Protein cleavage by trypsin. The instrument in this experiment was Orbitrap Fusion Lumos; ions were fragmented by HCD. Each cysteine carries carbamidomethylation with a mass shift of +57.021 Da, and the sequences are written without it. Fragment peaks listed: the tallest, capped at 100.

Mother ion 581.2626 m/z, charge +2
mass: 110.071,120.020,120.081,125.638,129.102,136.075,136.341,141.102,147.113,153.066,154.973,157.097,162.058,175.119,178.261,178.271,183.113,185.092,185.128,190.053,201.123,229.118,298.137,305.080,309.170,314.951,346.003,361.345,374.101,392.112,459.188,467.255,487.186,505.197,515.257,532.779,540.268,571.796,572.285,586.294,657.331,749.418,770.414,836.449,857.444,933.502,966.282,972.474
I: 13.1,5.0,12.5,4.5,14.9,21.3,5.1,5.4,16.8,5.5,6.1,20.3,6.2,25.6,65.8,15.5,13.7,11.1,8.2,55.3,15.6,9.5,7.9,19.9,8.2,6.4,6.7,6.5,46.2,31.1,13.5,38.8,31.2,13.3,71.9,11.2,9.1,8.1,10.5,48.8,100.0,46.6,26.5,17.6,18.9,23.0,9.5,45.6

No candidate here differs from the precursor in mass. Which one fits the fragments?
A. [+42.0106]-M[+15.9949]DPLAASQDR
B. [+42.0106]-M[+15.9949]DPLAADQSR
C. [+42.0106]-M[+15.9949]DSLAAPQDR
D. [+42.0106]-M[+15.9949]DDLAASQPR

[+42.0106]-M[+15.9949]DSLAAPQDR, option C. Ion types: b and y; matched: 5 for A, 5 for B, 11 for C and 5 for D.

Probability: 99%
Marked peaks: a1 (162.058), y1 (175.119), internal-SL-18 (183.113), internal-LA (185.128), b1 (190.053), internal-SL (201.123), b2 (305.080), b3-18 (374.101), b3 (392.112), b4-18 (487.186), b4 (505.197), y4 (515.257), y5 (586.294), y6 (657.331), y7 (770.414), y8 (857.444), y9 (972.474)